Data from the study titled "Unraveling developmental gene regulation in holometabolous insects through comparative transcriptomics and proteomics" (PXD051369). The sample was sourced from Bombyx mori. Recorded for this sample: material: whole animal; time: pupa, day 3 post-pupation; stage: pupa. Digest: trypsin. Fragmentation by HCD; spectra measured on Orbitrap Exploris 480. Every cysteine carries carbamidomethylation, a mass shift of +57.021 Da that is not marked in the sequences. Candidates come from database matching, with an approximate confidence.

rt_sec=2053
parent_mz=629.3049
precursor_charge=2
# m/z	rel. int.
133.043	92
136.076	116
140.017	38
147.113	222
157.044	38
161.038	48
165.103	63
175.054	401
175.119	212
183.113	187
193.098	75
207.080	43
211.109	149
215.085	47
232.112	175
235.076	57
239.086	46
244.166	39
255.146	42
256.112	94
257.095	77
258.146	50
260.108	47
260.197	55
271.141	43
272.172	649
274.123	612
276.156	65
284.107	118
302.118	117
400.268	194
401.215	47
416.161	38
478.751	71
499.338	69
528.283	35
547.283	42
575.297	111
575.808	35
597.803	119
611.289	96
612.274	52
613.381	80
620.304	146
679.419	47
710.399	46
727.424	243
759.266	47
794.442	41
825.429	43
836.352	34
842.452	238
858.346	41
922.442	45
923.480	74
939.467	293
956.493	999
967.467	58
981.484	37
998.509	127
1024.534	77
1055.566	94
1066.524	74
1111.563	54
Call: (ac)-CVNDNNVKPR
Conf.: probable, 90%
Modified residues: acetylation on the N-terminus | Mass error: +1.7 ppm | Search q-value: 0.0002 | Precursor neutral mass: 1256.595 Da | Stretches of unproven order: none
Fragment annotation:
956.493 y8
272.172 y2
274.123 a2
175.054 a1
939.467 y8-NH3
727.424 y6
842.452 y7
175.119 y1
400.268 y3
620.304 precursor-H2O^2
284.107 b2-H2O
302.118 b2
1055.566 y9
133.043 imm C(cam)
613.381 y5
478.751 y8^2
499.338 y4
710.399 y6-NH3
825.429 y7-NH3
255.146 y2-NH3
858.346 b7
416.161 b3
528.283 y9^2